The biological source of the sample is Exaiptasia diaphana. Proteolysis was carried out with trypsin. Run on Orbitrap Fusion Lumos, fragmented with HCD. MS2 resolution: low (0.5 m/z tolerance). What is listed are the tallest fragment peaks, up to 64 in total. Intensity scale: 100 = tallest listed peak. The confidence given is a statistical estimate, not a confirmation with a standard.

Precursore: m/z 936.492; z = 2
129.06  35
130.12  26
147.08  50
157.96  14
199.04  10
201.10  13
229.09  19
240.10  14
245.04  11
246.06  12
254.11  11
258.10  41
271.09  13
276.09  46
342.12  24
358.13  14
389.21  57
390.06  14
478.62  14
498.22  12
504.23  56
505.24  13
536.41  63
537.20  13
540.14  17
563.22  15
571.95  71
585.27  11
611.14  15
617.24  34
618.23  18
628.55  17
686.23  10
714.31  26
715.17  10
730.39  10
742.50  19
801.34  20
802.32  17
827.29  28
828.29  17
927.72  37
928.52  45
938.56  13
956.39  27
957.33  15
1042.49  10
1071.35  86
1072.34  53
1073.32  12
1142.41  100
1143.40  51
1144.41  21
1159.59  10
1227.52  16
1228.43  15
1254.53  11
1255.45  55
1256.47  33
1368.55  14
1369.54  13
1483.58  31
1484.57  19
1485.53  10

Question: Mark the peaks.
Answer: y1 +K = 147.08, y2 +E = 276.09, y3 +L = 389.21, y4 +D = 504.23, y5 +I = 617.24, y6 +I = 730.39, y7 +A = 801.34, b2 +NR = 271.09, b4 +LN = 498.22, b5 +S = 585.27, b6 +E = 714.31, b7 +L = 827.29, b8 +E = 956.39, b8++ = 478.62, b9 +D = 1071.35, b9++ = 536.41, b10 +A = 1142.41, b10++ = 571.95, b11 +I = 1255.45, b12 +I = 1368.55, b13 +D = 1483.58, b13++ = 742.50, y1-H2O = 129.06, b2-NH3 = 254.11, a6 = 686.23, a11 = 1227.52, p-H2O++ = 927.72, y3 M+1 = 390.06, y4 M+1 = 505.24, y5 M+1 = 618.23, b6 M+1 = 715.17, b7 M+1 = 828.29, b8 M+1 = 957.33, b9 M+1 = 1072.34, b10 M+1 = 1143.40, b11 M+1 = 1256.47, b12 M+1 = 1369.54, b13 M+1 = 1484.57

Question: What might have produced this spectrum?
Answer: NRLNSELEDAIIDLEK
Reliability: near certain, 99%

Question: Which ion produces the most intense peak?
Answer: m/z 1142.41 represents b10, namely the first 10 residues (NRLNSELEDA), charge 1+.

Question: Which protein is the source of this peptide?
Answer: Myosin heavy chain (A0A913XA98), residues 1405 to 1420 (not unique: other genes encoding it, 1).

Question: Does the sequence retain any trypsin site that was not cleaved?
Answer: Missed sites: 1, after R2.

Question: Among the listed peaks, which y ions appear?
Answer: y1, y2, y3, y4, y5, y6 and y7.